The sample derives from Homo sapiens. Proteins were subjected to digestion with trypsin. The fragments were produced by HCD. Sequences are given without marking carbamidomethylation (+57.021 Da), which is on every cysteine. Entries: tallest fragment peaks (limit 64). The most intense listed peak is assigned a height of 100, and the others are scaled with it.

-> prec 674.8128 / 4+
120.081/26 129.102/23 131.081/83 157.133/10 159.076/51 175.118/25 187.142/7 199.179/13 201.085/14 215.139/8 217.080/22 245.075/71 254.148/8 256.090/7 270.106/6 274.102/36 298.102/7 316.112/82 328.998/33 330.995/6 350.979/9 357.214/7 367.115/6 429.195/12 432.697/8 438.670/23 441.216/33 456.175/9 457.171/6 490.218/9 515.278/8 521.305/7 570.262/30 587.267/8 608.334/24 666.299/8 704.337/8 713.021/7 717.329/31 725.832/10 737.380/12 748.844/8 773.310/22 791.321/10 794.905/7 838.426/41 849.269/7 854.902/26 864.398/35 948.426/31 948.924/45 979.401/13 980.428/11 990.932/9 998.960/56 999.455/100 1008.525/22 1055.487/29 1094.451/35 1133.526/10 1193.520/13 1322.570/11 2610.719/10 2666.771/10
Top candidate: SADEALITGMSGLKEVDDFFEHER
How sure: 99%
Mods: none; Calculated mass: 2695.2436 Da; Precursor mass error: -8.0 ppm; Cleavages seen: 16 of 23; Taxon: Homo sapiens; Order taken from the database: S1-A2, E4-L6, G9-G12, H22-E23
Peak identities:
- y1, 175.118
- y3, 441.216
- y4, 570.262
- y5, 717.329
- y6, 864.398
- y6(2+), 432.697
- y7(2+), 490.218
- y8, 1094.451
- y9, 1193.520
- y10, 1322.570
- y11(2+), 725.832
- y16(2+), 948.426
- y17(2+), 998.960
- y17(3+), 666.299
- y18(2+), 1055.487
- b2, 159.076
- b3, 274.102
- b6, 587.267
- b12, 1133.526
- b3-18, 256.090
- b5-18, 456.175
- a2, 131.081
- int IT-28, 187.142
- int EA, 201.085
- int IT, 215.139
- int DE-28, 217.080
- int DE, 245.075
- int ADE-18, 298.102
- int ADE, 316.112
- int KEV, 357.214
- int DEAL, 429.195
- imm F, 120.081
- y16(2+) iso1, 948.924
- y17(2+) iso1, 999.455